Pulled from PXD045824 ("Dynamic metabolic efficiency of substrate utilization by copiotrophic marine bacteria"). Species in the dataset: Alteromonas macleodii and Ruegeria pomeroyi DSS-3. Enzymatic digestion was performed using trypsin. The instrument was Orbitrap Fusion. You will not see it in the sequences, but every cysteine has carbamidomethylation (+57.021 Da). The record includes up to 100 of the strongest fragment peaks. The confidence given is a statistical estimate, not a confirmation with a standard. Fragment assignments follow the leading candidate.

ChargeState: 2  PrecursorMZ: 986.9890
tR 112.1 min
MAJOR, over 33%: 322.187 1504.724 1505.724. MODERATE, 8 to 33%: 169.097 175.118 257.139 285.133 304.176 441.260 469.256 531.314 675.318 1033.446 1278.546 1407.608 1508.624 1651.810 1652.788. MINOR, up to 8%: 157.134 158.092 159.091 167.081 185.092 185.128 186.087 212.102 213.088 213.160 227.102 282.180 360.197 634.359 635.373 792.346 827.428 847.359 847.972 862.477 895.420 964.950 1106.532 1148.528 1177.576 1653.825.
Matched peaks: 175.118 = y1 +R | 634.359 = y6 | 862.477 = y8 +VE | 1106.532 = y10 +ED | 1177.576 = y11 +A | 1504.724 = y14 +PET | 1651.810 = y15 +F | 185.128 = b2 +AL | 322.187 = b3 +H | 469.256 = b4 +F | 158.092 = y1-NH3 | 304.176 = b3-H2O | 157.134 = a2 | 441.260 = a4 | 227.102 = internal-PE | 257.139 = internal-HF-CO | 285.133 = internal-HF | 1505.724 = y14 iso1
Best candidate: ALHFPETAEDVEGFAALR
Posterior probability: 90%
Other contenders: n/a
Elemental formula: C89H133N23O28
Precursor mass error: -2.8 ppm
Protein: Uncharacterized protein (SPO0311, Q5LXA5)
Taxon: Ruegeria pomeroyi
Order not shown by the fragments: A1-L2, P5-T7, E9-D10, V11-E12, G13-L17